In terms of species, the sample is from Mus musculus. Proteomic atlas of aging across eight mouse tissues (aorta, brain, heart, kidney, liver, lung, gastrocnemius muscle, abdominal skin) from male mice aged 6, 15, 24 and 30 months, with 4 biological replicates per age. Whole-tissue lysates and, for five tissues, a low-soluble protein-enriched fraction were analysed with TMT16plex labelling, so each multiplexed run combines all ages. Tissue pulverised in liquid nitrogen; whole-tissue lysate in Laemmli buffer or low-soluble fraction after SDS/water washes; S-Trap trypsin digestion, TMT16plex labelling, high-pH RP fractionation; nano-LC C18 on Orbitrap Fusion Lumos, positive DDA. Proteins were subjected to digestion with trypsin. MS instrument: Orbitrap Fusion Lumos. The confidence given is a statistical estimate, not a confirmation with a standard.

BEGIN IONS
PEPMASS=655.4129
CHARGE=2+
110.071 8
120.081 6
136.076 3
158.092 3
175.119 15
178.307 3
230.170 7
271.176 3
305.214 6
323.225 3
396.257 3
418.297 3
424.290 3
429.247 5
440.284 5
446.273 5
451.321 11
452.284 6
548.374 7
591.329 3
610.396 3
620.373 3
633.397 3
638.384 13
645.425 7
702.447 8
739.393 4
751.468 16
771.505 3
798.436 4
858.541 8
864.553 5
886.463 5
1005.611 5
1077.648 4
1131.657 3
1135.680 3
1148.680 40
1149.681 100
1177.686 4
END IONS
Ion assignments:
- 751.468: b4
- 175.119: y1
- 638.384: b3
- 858.541: y8
- 120.081: imm F
- 305.214: whole tag
- 452.284: b1
- 864.553: b5
- 446.273: y4
- 429.247: y4-NH3
- 424.290: a1
- 158.092: y1-NH3
- 771.505: y7
- 271.176: y2-NH3
- 620.373: b3-H2O
Sequences that fit: {"[TMTpro]-FSVLITGLR": "99%"}
Molecular formula: C55[13C]7H105N13[15N]2O15 | Share of listed intensity explained: 29% | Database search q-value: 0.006 | Source protein: Polymeric immunoglobulin receptor (Pigr, O70570) | Taxon: Mus musculus